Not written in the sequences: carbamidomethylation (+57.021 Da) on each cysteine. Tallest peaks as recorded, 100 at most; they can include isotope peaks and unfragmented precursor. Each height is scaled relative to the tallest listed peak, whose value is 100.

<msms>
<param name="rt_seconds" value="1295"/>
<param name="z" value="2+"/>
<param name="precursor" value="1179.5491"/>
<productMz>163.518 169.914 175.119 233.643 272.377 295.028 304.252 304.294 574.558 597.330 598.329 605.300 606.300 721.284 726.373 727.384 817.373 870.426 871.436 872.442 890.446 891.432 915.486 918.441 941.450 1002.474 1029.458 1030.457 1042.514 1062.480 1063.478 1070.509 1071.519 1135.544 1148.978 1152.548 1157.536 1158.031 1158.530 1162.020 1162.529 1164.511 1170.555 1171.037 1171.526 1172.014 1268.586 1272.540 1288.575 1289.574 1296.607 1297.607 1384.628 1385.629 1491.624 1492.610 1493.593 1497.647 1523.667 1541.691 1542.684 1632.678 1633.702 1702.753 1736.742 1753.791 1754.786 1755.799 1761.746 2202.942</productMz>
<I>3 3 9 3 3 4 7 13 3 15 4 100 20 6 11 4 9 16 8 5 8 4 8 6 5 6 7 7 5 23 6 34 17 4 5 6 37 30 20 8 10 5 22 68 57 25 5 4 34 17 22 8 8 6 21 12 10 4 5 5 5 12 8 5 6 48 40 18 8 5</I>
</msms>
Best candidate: RTPLEESQEPEGSTPDSQQSR, probability 90%
Mods: none
Elemental formula: C94H152N30O41
Explained intensity: 58%
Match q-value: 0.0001
Species: Toxoplasma gondii
Neutral mass: 2357.084 Da
Residues the ladder does not order: R1-E5, S7-Q8, P10-E11, G12-S13, P15-D16, S17-S20
Ions assigned:
* 175.119 = y1
* 605.300 = y5
* 817.373 = y7
* 918.441 = y8
* 1062.480 = y10
* 1288.575 = y12
* 1632.678 = y15
* 1761.746 = y16
* 597.330 = b5
* 726.373 = b6
* 941.450 = b8
* 1070.509 = b9
* 1296.607 = b11
* 1541.691 = b14
* 1753.791 = b16
* 1523.667 = b14-H2O
* 1736.742 = b16-NH3
* 1042.514 = a9
* 1170.555 = precursor-H2O²⁺
* 1171.037 = precursor-NH3²⁺
* 598.329 = b5+i
* 606.300 = y5+i
* 1063.478 = y10+i
* 1071.519 = b9+i
* 1289.574 = y12+i
* 1297.607 = b11+i
* 1542.684 = b14+i
* 1754.786 = b16+i
* 1755.799 = b16+2i

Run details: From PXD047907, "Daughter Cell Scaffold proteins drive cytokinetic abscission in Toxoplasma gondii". The origin of the sample is Toxoplasma gondii GT1. Sample conditions: material: tachyzoites. The proteins had been digested by trypsin. Spectra were acquired on Q Exactive.